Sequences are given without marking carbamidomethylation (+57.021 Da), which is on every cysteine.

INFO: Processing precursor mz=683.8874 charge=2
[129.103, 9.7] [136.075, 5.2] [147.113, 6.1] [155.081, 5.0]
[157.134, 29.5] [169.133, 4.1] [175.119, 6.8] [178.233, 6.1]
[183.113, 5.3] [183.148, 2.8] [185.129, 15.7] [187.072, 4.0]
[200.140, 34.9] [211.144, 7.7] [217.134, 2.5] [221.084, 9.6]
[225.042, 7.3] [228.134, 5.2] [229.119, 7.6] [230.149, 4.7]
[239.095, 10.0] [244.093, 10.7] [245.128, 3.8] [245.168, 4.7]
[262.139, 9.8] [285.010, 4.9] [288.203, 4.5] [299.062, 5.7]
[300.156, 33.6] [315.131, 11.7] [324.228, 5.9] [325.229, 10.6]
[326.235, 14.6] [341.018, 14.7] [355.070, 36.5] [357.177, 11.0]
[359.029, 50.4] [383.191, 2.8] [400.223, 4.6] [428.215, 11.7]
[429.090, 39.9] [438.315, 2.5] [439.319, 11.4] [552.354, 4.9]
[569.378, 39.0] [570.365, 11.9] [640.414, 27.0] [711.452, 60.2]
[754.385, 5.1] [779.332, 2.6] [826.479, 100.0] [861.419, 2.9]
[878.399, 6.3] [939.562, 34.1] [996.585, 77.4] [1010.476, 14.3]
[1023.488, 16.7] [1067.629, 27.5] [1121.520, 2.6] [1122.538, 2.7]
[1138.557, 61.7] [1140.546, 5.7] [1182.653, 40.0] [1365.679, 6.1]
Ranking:
1. ALDAGLDAAPALLR - confident, 99%
Modifications: none
Calculated mass: 1365.7616 Da
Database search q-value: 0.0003
Taxon: Trichoplusia ni
Assignments:
- y8+, 826.479
- y10+, 996.585
- y7+, 711.452
- y12+, 1182.653
- y5+, 569.378
- y9+, 939.562
- b3+, 300.156
- a2+, 157.134
- y11+, 1067.629
- y6+, 640.414
- b2+, 185.129
- b5+, 428.215
- int. LDAG, 357.177
- int. DAG, 244.093
- int. LD, 229.119
- y1+, 175.119
- y5-NH3+, 552.354
- y2+, 288.203
- int. DA, 187.072

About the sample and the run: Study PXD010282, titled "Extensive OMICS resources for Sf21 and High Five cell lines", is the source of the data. Species listed for the study: Spodoptera frugiperda and Trichoplusia ni. Sample details: strain: High Five; material: cells; extract: tryptic peptides, high pH reversed-phase prefractionated; method: MaxQuant Andromeda peak list, HCD FTMS. Digestion of the proteins employed trypsin. These are deconvoluted peaks, so an ion of higher charge, the precursor included, can appear at its 1+ m/z.